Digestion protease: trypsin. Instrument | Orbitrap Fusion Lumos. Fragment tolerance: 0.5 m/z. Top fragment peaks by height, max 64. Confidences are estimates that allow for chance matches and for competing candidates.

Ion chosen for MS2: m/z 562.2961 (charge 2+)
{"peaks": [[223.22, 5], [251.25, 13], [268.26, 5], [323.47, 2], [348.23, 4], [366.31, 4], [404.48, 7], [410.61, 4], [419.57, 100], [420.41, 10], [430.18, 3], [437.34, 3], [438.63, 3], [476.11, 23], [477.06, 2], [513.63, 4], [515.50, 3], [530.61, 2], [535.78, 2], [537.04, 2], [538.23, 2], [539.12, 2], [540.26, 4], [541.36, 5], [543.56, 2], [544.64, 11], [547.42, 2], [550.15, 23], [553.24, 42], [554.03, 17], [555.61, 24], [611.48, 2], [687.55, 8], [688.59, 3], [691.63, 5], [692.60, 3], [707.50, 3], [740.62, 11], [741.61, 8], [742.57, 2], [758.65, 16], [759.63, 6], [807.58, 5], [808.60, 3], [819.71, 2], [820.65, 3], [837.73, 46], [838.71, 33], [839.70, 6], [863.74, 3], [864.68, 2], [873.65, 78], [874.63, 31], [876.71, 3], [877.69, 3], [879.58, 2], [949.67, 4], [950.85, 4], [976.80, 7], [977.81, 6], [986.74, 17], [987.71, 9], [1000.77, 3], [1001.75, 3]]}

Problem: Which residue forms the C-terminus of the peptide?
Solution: That is arginine (R).

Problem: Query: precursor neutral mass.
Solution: The m/z less the proton mass (1.00728), all multiplied by 2, is 1122.578 Da.

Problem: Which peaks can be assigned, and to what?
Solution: 687.55 y6 | 758.65 y7 | 873.65 y8 | 986.74 y9 | 251.25 b2 | 366.31 b3 | 437.34 b4 | 707.50 b7 | 820.65 b8 | 949.67 b9 | 740.62 y7-H2O | 553.24 parent-H2O++ | 688.59 y6 iso1 | 759.63 y7 iso1 | 874.63 y8 iso1 | 987.71 y9 iso1

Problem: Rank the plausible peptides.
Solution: {"HLDAGNVLER": "99%"}

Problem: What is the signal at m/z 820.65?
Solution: m/z 820.65 corresponds to b8, i.e. the first 8 residues (HLDAGNVL), charge 1+.

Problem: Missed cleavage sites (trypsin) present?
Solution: The peptide contains none.

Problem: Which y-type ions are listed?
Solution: y6, y7, y8 and y9.